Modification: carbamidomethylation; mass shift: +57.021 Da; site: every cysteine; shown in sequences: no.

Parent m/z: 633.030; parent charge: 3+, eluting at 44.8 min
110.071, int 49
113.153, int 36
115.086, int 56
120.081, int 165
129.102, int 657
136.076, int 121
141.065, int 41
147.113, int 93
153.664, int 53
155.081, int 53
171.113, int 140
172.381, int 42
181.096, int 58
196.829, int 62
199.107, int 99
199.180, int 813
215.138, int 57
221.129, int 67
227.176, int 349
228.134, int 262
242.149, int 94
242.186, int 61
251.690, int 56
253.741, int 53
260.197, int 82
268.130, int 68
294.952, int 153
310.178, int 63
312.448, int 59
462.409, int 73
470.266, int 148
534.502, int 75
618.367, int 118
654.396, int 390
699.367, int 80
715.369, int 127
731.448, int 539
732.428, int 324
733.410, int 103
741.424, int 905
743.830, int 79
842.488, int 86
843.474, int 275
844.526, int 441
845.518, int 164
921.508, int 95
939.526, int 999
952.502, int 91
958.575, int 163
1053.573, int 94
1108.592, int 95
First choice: ILKTFQINPTSGSLHLK, 90%
Formula: C87H145N23O24
Monoisotopic mass: 1896.0833 Da
Intensity explained: 71%
Protein match: Protocadherin beta-7 (PCDHB7, Q9Y5E2)
Position in protein: 288-304
Taxon: Homo sapiens
Measured neutral mass: 1896.068 Da
Marked peaks:
m/z 939.526: y9
m/z 741.424: y7
m/z 199.180: a2
m/z 129.102: y1-H2O
m/z 731.448: b6
m/z 844.526: b7
m/z 654.396: y6
m/z 227.176: b2
m/z 228.134: internal-IN
m/z 120.081: Imm-F
m/z 958.575: b8
m/z 470.266: y9^2
m/z 171.113: internal-PT-CO
m/z 199.107: internal-PT
m/z 921.508: y9-H2O
m/z 1053.573: y10
m/z 242.149: internal-QI
m/z 147.113: y1
m/z 260.197: y2
m/z 242.186: y2-H2O
m/z 181.096: internal-PT-H2O
m/z 110.071: Imm-H

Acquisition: The origin of the sample is Homo sapiens. Proteins were digested with trypsin. The data were collected using HCD fragmentation.